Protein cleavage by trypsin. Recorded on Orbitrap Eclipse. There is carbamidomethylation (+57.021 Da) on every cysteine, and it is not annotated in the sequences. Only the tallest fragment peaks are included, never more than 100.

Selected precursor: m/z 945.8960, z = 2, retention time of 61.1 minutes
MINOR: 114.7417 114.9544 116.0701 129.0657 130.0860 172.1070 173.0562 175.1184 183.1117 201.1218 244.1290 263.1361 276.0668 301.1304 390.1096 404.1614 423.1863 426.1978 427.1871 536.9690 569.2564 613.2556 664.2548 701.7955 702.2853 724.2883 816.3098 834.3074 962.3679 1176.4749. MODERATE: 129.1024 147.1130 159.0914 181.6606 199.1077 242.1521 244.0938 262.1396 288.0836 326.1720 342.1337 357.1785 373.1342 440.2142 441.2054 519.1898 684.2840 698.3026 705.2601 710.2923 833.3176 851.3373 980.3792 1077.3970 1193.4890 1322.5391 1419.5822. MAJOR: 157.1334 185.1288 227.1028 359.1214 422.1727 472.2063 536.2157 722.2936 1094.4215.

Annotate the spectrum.
y1 +K	147.1130
y2 +D	262.1396
y3 +C	422.1727
y4 +N	536.2157
y5 +W	722.2936
y6 +E	851.3373
y7 +E	980.3792
y8 +N	1094.4215
y9 +V	1193.4890
y10 +E	1322.5391
y11 +P	1419.5822
y11++	710.2923
b2 +LA	185.1288
b3 +G	242.1521
b4 +D	357.1785
b5 +D	472.2063
b6 +P	569.2564
b7 +E	698.3026
y1-H2O	129.1024
y1-NH3	130.0860
y2-H2O	244.1290
y3-H2O	404.1614
y4-NH3	519.1898
y5-NH3	705.2601
y6-H2O	833.3176
y6-NH3	834.3074
y7-H2O	962.3679
y8-NH3	1077.3970
y9-NH3	1176.4749
y11-NH3++	701.7955
y13-H2O++	816.3098
a2	157.1334
internal AG	129.0657
internal GD	173.0562
internal PE-CO	199.1077
internal PE	227.1028
internal NE	244.0938
internal CD	276.0668
internal GDD	288.0836
internal WN	301.1304
internal PEV	326.1720
internal AGDD	359.1214
internal NEE	373.1342
internal NCD	390.1096
internal PEVN	440.2142
Imm-W	159.0914

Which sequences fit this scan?
LAGDDPEVNEEWNCDK
Match confidence: 0.99

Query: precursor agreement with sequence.
Theoretical m/z = 945.8942, thus error = +1.9 ppm.